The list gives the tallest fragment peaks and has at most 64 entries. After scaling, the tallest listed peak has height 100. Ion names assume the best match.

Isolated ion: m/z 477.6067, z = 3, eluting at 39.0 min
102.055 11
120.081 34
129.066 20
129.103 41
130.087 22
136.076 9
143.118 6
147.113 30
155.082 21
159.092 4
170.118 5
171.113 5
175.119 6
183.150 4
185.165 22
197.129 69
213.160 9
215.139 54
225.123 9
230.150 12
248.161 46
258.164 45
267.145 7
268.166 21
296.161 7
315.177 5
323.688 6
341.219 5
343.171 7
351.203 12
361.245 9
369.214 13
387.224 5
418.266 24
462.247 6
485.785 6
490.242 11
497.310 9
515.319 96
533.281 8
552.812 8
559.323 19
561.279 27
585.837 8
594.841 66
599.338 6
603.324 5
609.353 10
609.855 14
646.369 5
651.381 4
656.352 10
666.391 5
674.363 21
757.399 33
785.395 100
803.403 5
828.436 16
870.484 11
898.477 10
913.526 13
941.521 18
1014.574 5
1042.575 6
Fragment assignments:
* 102.055 = a1
* 120.081 = imm F
* 129.103 = y1-18
* 130.087 = y1-17
* 143.118 = internal-GL-28
* 147.113 = y1
* 155.082 = internal-PG
* 171.113 = internal-GL
* 215.139 = a2
* 225.123 = b2-18
* 230.150 = y2-18
* 248.161 = y2
* 258.164 = y5^2+
* 268.166 = internal-IPG
* 296.161 = b3-18
* 343.171 = internal-RGE
* 361.245 = y3
* 369.214 = internal-PGLT
* 418.266 = y4
* 485.785 = y9^2+
* 490.242 = internal-FRGE
* 497.310 = y5-18
* 515.319 = y5
* 559.323 = y10^2+
* 585.837 = y11-18^2+
* 594.841 = y11^2+
* 646.369 = a6
* 651.381 = y12^2+
* 656.352 = b6-18
* 674.363 = b6
* 785.395 = b7-18
* 803.403 = b7
* 898.477 = b8-18
Best candidate: EIAFRGEIPGLTK, 99%
Mods: none; Chemical formula: C65H107N17O19; Calculated mass: 1429.7929 Da; Error: +3.7 ppm; Explained intensity: 68%; Measured neutral mass: 1429.798 Da; Residues the ladder does not order: R5-G6

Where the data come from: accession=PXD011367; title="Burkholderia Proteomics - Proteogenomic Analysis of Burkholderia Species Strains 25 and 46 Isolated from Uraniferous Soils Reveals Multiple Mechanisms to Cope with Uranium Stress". Taxonomy: Burkholderia sp. H5.7(2011). Protein cleavage by trypsin. Instrument for these spectra: Q Exactive.